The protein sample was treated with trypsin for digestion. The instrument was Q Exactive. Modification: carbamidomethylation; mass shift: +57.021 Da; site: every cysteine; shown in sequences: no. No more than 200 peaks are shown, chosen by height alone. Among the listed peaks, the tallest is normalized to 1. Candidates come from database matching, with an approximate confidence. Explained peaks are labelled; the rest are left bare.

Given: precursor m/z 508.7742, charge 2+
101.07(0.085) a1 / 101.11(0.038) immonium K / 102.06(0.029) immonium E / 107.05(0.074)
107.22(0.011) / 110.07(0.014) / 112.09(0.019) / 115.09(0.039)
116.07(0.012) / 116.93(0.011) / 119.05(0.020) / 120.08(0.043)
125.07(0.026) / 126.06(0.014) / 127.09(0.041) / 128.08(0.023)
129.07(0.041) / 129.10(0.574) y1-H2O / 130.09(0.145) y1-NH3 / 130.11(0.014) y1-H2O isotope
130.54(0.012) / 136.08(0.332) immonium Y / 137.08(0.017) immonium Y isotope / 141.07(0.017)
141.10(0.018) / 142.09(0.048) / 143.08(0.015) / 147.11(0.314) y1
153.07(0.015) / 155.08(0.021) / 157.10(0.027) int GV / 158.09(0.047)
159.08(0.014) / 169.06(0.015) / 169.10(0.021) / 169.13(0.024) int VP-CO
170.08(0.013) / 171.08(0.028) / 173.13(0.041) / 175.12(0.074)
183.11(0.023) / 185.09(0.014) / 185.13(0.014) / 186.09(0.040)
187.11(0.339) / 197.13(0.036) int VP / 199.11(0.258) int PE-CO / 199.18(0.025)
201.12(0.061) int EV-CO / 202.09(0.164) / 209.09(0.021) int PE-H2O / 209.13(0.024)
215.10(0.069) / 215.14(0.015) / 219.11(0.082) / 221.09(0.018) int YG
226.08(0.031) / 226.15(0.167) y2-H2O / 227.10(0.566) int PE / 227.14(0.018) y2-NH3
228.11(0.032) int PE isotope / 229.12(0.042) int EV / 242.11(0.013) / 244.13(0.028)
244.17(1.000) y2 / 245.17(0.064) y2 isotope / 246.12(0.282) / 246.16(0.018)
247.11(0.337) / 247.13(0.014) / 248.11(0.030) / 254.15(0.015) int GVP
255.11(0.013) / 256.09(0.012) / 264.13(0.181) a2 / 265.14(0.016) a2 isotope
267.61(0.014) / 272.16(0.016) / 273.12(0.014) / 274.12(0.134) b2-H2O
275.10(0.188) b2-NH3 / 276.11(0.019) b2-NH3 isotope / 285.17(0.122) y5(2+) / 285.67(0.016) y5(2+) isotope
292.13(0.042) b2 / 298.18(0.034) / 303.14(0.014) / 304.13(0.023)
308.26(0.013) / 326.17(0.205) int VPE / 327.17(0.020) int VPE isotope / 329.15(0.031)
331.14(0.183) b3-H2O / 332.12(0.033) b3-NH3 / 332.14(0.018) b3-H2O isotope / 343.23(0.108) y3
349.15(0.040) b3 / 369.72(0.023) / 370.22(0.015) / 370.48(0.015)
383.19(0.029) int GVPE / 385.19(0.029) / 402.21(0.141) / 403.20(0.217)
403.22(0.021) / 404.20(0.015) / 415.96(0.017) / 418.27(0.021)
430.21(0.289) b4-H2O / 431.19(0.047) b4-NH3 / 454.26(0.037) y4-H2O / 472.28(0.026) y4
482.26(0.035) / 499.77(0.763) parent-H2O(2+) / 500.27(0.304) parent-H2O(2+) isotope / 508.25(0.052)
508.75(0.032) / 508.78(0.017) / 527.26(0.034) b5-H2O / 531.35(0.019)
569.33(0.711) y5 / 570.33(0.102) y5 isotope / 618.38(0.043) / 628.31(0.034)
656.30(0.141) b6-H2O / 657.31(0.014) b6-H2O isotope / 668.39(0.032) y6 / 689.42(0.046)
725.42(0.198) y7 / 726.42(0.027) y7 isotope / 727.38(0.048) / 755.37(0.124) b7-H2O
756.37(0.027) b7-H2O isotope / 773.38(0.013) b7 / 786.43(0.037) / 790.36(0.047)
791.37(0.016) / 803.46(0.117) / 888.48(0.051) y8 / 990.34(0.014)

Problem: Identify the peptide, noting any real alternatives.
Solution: QYGVPEVPK
Confidence: confident
Probably co-isolated: DVNASIASIK/2 at m/z 509.28, with 215.10: b2 | 329.15: b3 | 418.27: y4 | 531.35: y5 | 618.38: y6 | 689.42: y7 | 803.46: y8